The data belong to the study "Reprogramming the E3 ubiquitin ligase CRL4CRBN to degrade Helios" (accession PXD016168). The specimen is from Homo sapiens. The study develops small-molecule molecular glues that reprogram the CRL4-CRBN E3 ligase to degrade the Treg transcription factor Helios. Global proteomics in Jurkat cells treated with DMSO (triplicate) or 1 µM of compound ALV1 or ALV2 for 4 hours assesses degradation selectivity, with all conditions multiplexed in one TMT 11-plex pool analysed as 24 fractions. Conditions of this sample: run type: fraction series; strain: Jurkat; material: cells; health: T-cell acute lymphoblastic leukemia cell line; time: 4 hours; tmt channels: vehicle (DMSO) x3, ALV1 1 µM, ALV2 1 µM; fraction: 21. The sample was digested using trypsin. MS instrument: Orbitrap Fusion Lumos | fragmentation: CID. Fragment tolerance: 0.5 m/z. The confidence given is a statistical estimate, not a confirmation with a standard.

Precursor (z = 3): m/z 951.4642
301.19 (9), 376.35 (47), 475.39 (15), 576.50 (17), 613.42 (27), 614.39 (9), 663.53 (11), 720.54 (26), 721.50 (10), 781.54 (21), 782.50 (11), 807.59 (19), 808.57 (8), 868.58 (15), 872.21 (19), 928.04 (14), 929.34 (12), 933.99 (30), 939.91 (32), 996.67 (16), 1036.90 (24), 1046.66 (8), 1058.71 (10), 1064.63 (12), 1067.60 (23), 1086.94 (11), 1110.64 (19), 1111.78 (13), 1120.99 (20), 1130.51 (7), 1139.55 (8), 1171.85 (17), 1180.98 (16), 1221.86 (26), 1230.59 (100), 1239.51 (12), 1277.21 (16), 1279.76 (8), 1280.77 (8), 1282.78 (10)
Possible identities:
- (+229.16)-APNTPASGANGDGSM(+15.99)SQT(+27.99)QSGSTVK(+229.16)	65%
- (+229.16)-APNTPASGANGDGSM(+15.99)S(+27.99)QTQSGSTVK(+229.16)	15%
- (+229.16)-APNTPASGANGDGSM(+15.99)SQTQS(+27.99)GSTVK(+229.16)	5%
Protein: Protease 1 (P15636); Protein's organism: Achromobacter lyticus
Identified fragments (best match): b1 at 301.19; y1 at 376.35; y2 at 475.39; y3 at 576.50; b4 at 613.42; b4 iso1 at 614.39; y4 at 663.53; y5 at 720.54; y5 iso1 at 721.50; b6 at 781.54; b6 iso1 at 782.50; y6 at 807.59; y6 iso1 at 808.57; b7 at 868.58; y15++ at 872.21; y16++ at 929.34; b9 at 996.67; y19++ at 1036.90; y8-H2O at 1046.66; y8 at 1064.63; b10 at 1110.64; b10 iso1 at 1111.78; y21++ at 1120.99; b24++ at 1239.51; y10 at 1279.76; y10 iso1 at 1280.77; b12 at 1282.78